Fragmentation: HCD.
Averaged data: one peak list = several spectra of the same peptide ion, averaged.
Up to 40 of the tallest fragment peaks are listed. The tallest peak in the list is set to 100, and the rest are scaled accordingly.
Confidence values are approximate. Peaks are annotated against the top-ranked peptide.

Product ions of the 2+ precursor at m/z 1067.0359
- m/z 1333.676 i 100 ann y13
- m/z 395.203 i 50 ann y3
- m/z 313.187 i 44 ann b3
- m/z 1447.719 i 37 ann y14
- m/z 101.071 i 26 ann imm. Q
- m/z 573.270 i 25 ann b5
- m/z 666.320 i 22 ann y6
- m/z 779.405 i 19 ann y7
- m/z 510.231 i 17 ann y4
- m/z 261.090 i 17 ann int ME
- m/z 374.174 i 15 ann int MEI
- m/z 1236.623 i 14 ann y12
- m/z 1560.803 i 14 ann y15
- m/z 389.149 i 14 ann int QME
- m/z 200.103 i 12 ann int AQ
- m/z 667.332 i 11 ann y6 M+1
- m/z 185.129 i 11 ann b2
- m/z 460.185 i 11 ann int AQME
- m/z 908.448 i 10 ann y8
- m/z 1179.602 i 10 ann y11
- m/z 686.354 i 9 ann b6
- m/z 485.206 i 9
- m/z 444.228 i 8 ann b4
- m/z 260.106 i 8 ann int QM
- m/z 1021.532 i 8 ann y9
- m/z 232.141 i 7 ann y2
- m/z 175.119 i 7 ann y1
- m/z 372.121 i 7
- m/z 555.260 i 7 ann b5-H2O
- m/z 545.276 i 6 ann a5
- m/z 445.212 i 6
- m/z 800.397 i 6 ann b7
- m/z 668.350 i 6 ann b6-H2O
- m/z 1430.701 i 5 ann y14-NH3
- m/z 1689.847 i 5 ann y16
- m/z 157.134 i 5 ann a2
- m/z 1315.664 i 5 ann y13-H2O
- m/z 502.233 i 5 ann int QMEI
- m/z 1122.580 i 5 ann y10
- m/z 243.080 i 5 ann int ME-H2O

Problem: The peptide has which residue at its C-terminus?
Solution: Arginine [R].

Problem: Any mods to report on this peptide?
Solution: Nope.

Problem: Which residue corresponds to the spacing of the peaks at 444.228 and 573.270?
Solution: A difference of 129.042 is observed; it matches glutamate (E), residue mass 129.043.

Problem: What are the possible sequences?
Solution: LAQMEINPGGTLELGVDYGR (prob. 0.99)

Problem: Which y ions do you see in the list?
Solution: y1, y2, y3, y4, y6, y7, y8, y9, y10, y11, y12, y13, y14, y15 and y16.

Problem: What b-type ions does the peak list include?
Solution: b2, b3, b4, b5, b6 and b7.

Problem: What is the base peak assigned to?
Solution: Ion: y13. m/z: 1333.676. Corresponds to the last 13 residues (PGGTLELGVDYGR), charge 1+.